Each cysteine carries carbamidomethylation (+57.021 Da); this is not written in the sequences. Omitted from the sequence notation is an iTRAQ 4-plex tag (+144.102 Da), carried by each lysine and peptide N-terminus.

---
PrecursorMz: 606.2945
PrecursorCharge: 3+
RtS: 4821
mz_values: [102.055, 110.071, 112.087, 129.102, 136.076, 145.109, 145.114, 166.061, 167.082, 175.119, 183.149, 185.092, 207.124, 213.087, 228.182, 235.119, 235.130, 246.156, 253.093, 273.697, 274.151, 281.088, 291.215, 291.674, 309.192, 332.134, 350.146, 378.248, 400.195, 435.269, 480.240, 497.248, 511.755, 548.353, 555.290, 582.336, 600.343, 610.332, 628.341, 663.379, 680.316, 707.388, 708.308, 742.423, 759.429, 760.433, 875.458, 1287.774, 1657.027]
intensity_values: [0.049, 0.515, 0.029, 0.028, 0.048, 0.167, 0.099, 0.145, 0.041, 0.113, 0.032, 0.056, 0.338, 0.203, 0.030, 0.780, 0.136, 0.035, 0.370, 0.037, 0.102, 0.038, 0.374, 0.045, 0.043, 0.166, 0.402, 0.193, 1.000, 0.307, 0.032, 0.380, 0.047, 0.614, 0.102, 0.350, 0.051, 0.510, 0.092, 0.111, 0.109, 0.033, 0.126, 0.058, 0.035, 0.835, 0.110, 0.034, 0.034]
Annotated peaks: y1 (291.215); y2 (378.248); y3 (435.269); y4 (548.353); y5 (663.379); y6 (760.433); y7 (875.458); y9(2+) (555.290); b1 (274.151); b5 (708.308); y6-18 (742.423); b3-98 (400.195); b4-98 (497.248); b5-98 (610.332); b6-98 (707.388); b8-98(2+) (480.240); a1 (246.156); a5 (680.316); internal DP-28 (185.092); internal PH-28 (207.124); internal DP (213.087); internal PH (235.119); internal HD (253.093); internal PHD (350.146); Imm-E (102.055); Imm-H (110.071); intact tag (145.109)
Assignment: EGS[Phospho]PIPHDPDLGSK
Estimated probability: 99%
Molecular formula: C70[13C]6H122N19[15N]2O28P | Bond coverage: 9 of 13 | Protein's organism: Mus musculus | Measured neutral mass: 1815.862 Da

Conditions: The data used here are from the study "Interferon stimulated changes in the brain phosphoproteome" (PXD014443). The sample under study is from Mus musculus. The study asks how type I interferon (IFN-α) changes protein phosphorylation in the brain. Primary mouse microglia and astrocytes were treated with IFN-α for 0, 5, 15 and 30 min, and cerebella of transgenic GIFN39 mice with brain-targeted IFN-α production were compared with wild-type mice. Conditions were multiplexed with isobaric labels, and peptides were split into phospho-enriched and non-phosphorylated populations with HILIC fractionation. Recorded for this sample: material: primary astrocytes; extract: singly phosphorylated peptides; fraction: 2. The protease used was trypsin. MS used: Q Exactive.